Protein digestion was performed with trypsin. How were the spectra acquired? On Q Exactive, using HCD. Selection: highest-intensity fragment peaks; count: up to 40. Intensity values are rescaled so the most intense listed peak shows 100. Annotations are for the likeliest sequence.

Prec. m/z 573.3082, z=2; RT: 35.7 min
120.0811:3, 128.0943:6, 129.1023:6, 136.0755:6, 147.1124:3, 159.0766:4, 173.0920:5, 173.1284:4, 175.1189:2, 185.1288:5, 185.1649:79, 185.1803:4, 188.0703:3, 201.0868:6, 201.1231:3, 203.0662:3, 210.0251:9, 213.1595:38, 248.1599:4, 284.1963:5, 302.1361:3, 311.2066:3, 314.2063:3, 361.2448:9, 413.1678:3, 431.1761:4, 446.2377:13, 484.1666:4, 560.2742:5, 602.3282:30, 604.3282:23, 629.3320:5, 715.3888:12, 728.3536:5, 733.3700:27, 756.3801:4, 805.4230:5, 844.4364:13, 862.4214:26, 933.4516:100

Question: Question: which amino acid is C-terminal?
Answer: K, lysine.

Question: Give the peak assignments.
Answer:
- 147.1124: y1
- 248.1599: y2
- 361.2448: y3
- 604.3282: y6
- 733.3700: y7
- 862.4214: y8
- 933.4516: y9
- 213.1595: b2
- 284.1963: b3
- 129.1023: y1-H2O
- 185.1649: a2
- 173.0920: internal-AE-CO
- 185.1288: internal-LA
- 201.0868: internal-AE

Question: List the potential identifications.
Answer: VLAEEGADLTK
How sure: 99%

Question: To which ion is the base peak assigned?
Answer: The ion y9 accounts for m/z 933.4516: the last 9 residues (AEEGADLTK), charge 1+.

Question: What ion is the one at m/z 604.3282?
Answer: mz=604.3282; ion=y6; description=the last 6 residues (GADLTK), charge 1+

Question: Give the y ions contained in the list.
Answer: y1, y2, y3, y6, y7, y8 and y9.

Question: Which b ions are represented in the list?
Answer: b2 and b3.